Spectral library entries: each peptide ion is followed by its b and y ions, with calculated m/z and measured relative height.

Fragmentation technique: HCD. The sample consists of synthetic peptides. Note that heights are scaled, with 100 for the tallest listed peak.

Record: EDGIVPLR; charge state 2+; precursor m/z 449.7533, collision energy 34
[175.119, 34%] = y1
[245.077, 4%] = b2
[288.203, 5%] = y2
[302.098, 10%] = b3
[385.256, 100%] = y3
[484.324, 79%] = y4
[597.408, 8%] = y5
[654.430, 32%] = y6
[769.457, 9%] = y7

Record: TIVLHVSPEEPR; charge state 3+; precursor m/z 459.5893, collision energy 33
[175.119, 22%] = y1
[215.139, 19%] = b2
[272.172, 75%] = y2
[314.158, 10%] = y5²⁺
[314.207, 4%] = b3
[332.213, 7%] = b6²⁺
[401.214, 9%] = y3
[475.738, 42%] = y8²⁺
[530.257, 7%] = y4
[532.280, 6%] = y9²⁺
[564.350, 3%] = b5
[581.814, 8%] = y10²⁺
[627.310, 44%] = y5
[714.342, 100%] = y6
[750.451, 2%] = b7
[813.410, 73%] = y7
[950.469, 19%] = y8
[1063.553, 4%] = y9

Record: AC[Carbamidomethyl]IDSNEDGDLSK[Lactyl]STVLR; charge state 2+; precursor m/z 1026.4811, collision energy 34
[175.119, 54%] = y1
[288.203, 31%] = y2
[387.271, 21%] = y3
[488.319, 26%] = y4
[575.351, 55%] = y5
[775.467, 32%] = y6
[862.499, 96%] = y7
[975.583, 82%] = y8
[990.963, 7%] = y17²⁺
[1090.610, 27%] = y9
[1147.632, 98%] = y10
[1262.659, 100%] = y11
[1391.701, 47%] = y12
[1505.744, 47%] = y13
[1592.776, 52%] = y14
[1707.803, 53%] = y15
[1820.887, 11%] = y16